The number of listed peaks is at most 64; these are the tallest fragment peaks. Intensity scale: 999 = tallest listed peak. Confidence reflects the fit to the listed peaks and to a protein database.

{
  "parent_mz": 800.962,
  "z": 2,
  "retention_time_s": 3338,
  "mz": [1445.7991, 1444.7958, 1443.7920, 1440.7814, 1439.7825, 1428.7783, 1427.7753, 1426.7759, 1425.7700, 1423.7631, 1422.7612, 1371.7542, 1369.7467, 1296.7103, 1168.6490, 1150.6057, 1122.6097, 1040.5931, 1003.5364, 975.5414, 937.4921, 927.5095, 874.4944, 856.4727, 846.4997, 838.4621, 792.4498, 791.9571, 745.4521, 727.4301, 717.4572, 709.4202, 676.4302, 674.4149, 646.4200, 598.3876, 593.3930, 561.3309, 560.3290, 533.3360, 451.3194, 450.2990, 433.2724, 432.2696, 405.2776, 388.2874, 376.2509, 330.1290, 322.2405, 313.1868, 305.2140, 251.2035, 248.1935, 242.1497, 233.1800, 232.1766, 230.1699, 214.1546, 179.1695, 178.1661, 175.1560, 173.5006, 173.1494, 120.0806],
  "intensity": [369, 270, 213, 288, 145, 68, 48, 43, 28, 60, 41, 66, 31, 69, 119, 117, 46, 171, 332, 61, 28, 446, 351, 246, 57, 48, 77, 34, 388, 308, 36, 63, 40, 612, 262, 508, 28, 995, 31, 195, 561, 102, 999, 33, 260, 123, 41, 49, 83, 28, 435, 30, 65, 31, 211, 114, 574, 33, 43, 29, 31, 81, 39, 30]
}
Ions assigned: 451.32 [y1 +K[TMTpro]] | 598.39 [y2 +F] | 727.43 [y3 +E] | 856.47 [y4 +E] | 927.51 [y5 +A] | 1040.59 [y6 +I] | 1168.65 [y7 +Q] | 433.27 [b1 +[TMTpro]-Q] | 561.33 [b2 +Q] | 674.41 [b3 +I] | 745.45 [b4 +A] | 874.49 [b5 +E] | 1003.54 [b6 +E] | 1150.61 [b7 +F] | 709.42 [y3-H2O] | 838.46 [y4-H2O] | 405.28 [a1] | 533.34 [a2] | 646.42 [a3] | 717.46 [a4] | 846.50 [a5] | 975.54 [a6] | 1122.61 [a7] | 791.96 [p-H2O++] | 792.45 [p-NH3++] | 214.15 [internal-QI-CO] | 242.15 [internal-QI] | 313.19 [internal-QIA] | 330.13 [internal-AEE] | 120.08 [immonium F] | 305.21 [whole tag]
Leading candidate: [TMTpro]-QQIAEEFK[TMTpro] (0.99)
Chemical formula: C60[13C]14H119N13[15N]4O21
Calculated monoisotopic mass: 1599.9118 Da
Cleavages seen: 7 of 7
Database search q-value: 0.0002
Protein match: Annexin A5 (Anxa5, P14668)
Neutral mass: 1599.909 Da
Order not shown by the fragments: none

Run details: The sample is from Rattus norvegicus. Recorded for this sample: material: whole brain. Digest: trypsin. Precursors were fragmented using HCD; instrument: Orbitrap Fusion.